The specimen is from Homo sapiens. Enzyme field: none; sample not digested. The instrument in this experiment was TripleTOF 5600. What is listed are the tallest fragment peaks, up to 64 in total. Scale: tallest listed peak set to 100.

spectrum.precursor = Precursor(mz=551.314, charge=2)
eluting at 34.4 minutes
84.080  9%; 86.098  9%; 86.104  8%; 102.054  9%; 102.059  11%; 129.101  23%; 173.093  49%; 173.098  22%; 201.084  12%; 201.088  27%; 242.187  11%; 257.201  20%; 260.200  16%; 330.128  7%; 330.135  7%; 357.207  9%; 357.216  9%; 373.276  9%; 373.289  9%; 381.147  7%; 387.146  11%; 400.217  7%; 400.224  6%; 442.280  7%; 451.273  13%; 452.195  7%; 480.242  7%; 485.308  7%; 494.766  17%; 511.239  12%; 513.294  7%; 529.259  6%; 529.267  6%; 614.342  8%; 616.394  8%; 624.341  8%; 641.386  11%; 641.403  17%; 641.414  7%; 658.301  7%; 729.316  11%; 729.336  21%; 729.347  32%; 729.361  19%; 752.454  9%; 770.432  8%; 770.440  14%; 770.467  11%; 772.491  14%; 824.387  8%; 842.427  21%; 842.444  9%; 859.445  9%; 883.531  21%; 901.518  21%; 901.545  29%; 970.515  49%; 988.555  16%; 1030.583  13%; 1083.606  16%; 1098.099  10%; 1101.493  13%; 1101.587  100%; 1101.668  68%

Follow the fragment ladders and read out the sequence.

The precursor m/z of 551.314 at charge 2+ translates to a neutral mass of 1100.613 Da.

The y ladder begins at 19.018 (water plus a proton) and is read from the C-terminus:
y2 260.200: +241.182 = a gap consistent with K + L/I
y3 373.276: +113.076 = L/I
y5 616.394: +243.118 = a gap consistent with D + K, or G + W, or R + S
y? 772.491: +156.097 = a gap consistent with R, or G + V
y? 901.545: +129.054 = E
y? 1030.583: +129.038 = E
Intact peptide (MH+) less the final y ion: 71.04 = A

b ladder from the N-terminus, baseline proton = 1.007:
b2 201.088: +200.081 = a gap consistent with A + E, or C + P
b3 330.128: +129.040 = E
b4 387.146: +57.018 = G
b? 729.336: +342.190 = a gap consistent with R + W
b? 842.427: +113.091 = L/I
b? 970.515: +128.088 = K
Subtracting water and the last b ion from MH+: 113.10 = L/I

Given the precursor mass, the b ion at 387.146 and the y ion at 616.394 break bonds that are 99.09 apart: V

The steps fix AEEGV<243.118>LKL, where a mass stands for residues that they leave open. L is written for L/I.

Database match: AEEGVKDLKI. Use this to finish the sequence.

243.118 Da is KD, whose residues add up to 243.122.
Whole peptide: calculated 1100.608 Da, measured 1100.613.

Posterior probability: 0.99
Matched peaks:
- immonium K-NH3, 84.080
- immonium L/I, 86.098
- immonium E, 102.054
- a2, 173.093
- b2, 201.088
- y2-H2O, 242.187
- y2, 260.200
- b3, 330.128
- y3, 373.276
- b4, 387.146
- int GVKD, 400.217
- y8++, 451.273
- int KDLK, 485.308
- y5, 616.394
- b7, 729.336
- y7, 772.491
- b8, 842.427
- y8-H2O, 883.531
- y8, 901.545
- b9, 970.515
- y9, 1030.583